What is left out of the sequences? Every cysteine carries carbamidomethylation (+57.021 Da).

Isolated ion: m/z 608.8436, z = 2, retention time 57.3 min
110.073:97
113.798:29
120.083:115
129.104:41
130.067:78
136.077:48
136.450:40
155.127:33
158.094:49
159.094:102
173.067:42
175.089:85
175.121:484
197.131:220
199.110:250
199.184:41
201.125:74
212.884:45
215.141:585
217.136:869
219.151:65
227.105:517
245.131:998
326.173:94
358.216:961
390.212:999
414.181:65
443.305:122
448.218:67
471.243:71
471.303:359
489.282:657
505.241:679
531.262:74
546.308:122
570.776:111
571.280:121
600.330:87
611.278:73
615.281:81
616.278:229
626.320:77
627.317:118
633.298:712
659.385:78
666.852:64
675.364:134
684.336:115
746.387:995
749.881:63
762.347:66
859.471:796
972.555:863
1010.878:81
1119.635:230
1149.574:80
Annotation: y1 +R at 175.12 | y4 +SAD at 448.22 | y5 +G at 505.24 | y6 +Q at 633.30 | y7 +L at 746.39 | y8 +L at 859.47 | y9 +L at 972.56 | y10 +F at 1119.64 | b2 +PF at 245.13 | b3 +L at 358.22 | b4 +L at 471.30 | y1-17 at 158.09 | y6-17 at 616.28 | a2 at 217.14 | a4 at 443.31 | parent-17^2 at 600.33 | immonium F at 120.08
Top hit: PFLLLQGSADR
Probability: 99%
Mods: none
Elemental formula: C55H89N15O16
Monoisotopic mass: 1215.6612 Da
Species: Homo sapiens
Observed mass: 1215.673 Da
Order taken from the database: S8-D10

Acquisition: The sample derives from Homo sapiens. Which fragmentation method? HCD.